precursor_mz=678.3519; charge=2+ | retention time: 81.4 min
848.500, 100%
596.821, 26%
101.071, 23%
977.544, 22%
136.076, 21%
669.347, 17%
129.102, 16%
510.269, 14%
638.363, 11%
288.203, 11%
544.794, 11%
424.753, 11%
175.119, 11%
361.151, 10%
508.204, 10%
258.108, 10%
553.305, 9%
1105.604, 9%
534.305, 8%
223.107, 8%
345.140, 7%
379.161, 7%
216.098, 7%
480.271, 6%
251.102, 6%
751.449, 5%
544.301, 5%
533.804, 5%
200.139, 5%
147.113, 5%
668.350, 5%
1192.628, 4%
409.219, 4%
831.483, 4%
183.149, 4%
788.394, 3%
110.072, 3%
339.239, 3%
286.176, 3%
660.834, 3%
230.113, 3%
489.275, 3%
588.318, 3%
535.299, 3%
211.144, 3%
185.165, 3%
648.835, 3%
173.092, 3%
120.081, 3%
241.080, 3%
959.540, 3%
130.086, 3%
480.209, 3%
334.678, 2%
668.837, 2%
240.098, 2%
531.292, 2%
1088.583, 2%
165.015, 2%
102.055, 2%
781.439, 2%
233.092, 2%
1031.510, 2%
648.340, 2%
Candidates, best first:
- YSQEPIKTFSR 0.99
PTMs: none
Calculated monoisotopic mass: 1354.6881 Da
Error: +0.8 ppm
Intensity explained: 79%
Protein: U3 small nucleolar RNA-associated protein 15 homolog (UTP15, Q8TED0)
Protein positions: 68-78
Observed mass: 1354.689 Da
Order not shown by the fragments: F9-S10
Marked peaks: {"101.071": "immonium Q", "102.055": "immonium E", "120.081": "immonium F", "136.076": "immonium Y", "175.119": "y1", "183.149": "int. PI-CO", "211.144": "int. PI", "216.098": "int. SQ", "223.107": "a2", "230.113": "int. QE-CO", "233.092": "b2-H2O", "240.098": "int. QE-H2O", "251.102": "b2", "258.108": "int. QE", "339.239": "int. PIK", "345.140": "int. SQE", "361.151": "b3-H2O", "379.161": "b3", "409.219": "y3", "424.753": "y7^2", "480.209": "a4", "480.271": "y8-H2O^2", "489.275": "y8^2", "508.204": "b4", "510.269": "y4", "544.301": "y9-H2O^2", "544.794": "y9-NH3^2", "553.305": "y9^2", "596.821": "y10^2", "638.363": "y5", "669.347": "prec-H2O^2", "751.449": "y6", "848.500": "y7", "959.540": "y8-H2O", "977.544": "y8", "1088.583": "y9-NH3", "1105.604": "y9", "1192.628": "y10"}

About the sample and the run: The sample derives from Homo sapiens. Conditions of this sample: strain: HCC1937; material: cells; extract: HLA class I bound peptides (immunoprecipitation); method: Q Exactive. Fragmentation mode: HCD.